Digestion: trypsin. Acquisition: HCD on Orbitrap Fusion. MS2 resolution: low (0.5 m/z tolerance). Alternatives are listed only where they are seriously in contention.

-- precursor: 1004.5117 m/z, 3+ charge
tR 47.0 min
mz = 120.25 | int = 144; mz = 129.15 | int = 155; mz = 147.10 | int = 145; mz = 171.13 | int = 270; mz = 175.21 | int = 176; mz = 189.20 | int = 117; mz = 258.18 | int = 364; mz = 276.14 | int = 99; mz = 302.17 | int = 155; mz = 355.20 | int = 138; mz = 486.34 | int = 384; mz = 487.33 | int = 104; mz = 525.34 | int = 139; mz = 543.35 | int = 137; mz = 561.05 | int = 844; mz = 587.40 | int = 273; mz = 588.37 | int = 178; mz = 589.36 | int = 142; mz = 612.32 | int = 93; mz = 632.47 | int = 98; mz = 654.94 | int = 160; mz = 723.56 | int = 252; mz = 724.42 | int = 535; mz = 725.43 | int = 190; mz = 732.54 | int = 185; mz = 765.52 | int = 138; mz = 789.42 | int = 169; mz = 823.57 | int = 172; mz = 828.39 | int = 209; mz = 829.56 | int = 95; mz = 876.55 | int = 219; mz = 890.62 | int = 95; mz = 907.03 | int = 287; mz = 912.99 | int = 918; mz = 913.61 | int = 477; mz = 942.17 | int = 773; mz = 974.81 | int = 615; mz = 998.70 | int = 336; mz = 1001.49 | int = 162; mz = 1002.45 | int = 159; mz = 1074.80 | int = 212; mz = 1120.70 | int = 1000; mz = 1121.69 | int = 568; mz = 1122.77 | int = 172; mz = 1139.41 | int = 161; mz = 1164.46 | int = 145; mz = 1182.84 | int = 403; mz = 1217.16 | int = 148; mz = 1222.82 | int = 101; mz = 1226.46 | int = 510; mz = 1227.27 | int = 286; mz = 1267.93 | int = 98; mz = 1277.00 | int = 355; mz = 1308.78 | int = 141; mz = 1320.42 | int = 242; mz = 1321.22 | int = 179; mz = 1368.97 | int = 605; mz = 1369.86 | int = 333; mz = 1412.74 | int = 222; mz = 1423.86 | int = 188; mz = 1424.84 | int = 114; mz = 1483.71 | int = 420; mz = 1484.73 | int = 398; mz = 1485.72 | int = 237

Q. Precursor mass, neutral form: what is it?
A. 3010.513 Da, found by subtracting 1.00728 from the m/z and multiplying the difference by 3.

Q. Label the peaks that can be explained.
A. 175.21 -> y1, 486.34 -> y4, 587.40 -> y5, 724.42 -> y6, 823.57 -> y7, 1120.70 -> y10, 561.05 -> y10++, 1308.78 -> y12, 654.94 -> y12++, 1423.86 -> y13, 876.55 -> y16++, 974.81 -> y18++, 1074.80 -> y20++, 1139.41 -> y21++, 1182.84 -> y22++, 1226.46 -> y23++, 1277.00 -> y24++, 1320.42 -> y25++, 1368.97 -> y26++, 912.99 -> y26+++, 942.17 -> y27+++, 189.20 -> b2, 276.14 -> b3, 1217.16 -> y23-H2O++, 1267.93 -> y24-H2O++, 171.13 -> b2-H2O, 258.18 -> b3-H2O, 355.20 -> b4-H2O, 543.35 -> b6-H2O, 998.70 -> precursor-H2O+++, 487.33 -> y4 M+1, 725.43 -> y6 M+1, 1121.69 -> y10 M+1, 1424.84 -> y13 M+1

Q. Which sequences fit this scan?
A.
  STSPSTSSEAEPVKTVDSTPLSVHTPTLR: 99%

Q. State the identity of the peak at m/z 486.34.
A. For m/z 486.34, the assignment is y4: the last 4 residues (PTLR), charge 1+.